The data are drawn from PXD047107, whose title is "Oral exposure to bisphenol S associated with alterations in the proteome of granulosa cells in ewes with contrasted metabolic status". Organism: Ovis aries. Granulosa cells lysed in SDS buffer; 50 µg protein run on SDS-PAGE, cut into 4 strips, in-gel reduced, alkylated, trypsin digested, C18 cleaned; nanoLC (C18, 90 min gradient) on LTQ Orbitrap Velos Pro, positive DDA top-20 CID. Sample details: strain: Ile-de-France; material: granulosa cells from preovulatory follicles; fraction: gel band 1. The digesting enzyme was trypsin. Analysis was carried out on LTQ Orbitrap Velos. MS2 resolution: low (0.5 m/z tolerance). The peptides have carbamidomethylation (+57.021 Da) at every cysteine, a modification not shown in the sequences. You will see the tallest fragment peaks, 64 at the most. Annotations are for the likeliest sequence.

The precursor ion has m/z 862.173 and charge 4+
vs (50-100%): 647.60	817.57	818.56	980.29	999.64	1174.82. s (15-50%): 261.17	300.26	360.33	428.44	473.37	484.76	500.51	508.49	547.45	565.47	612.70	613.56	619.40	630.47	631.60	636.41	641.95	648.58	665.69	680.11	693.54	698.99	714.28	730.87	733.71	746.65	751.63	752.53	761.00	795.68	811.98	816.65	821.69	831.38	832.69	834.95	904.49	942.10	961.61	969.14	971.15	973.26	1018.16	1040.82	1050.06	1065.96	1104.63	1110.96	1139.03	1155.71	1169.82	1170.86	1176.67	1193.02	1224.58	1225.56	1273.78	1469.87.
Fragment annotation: 508.49 -> y_4, 565.47 -> y_5, 636.41 -> y_6, 751.63 -> y_7, 999.64 -> y_9, 500.51 -> y_9^2+, 1155.71 -> y_11, 980.29 -> y_19^2+, 300.26 -> b_2, 613.56 -> b_5, 1169.82 -> b_10, 821.69 -> b_15^2+, 1174.82 -> b_22^2+, 1224.58 -> b_23^2+, 816.65 -> b_23^3+, 961.61 -> b_27^3+, 1018.16 -> b_29^3+, 547.45 -> y_5-18, 619.40 -> y_6-17, 1110.96 -> y_21^2+ or b_20^2+, 1469.87 -> b_28^2+ or b_13-18, 752.53 -> y_7 13C, 1170.86 -> b_10 13C
Candidate: IWDVVEKADIGCTPGSGRDYAGVFTDAGLTFK (0.99)
Mods: only the fixed ones
Elemental formula: C154H233N39O49S
Calculated monoisotopic mass: 3444.6660 Da
Explained intensity: 43%
Cleavages seen: 13 of 31
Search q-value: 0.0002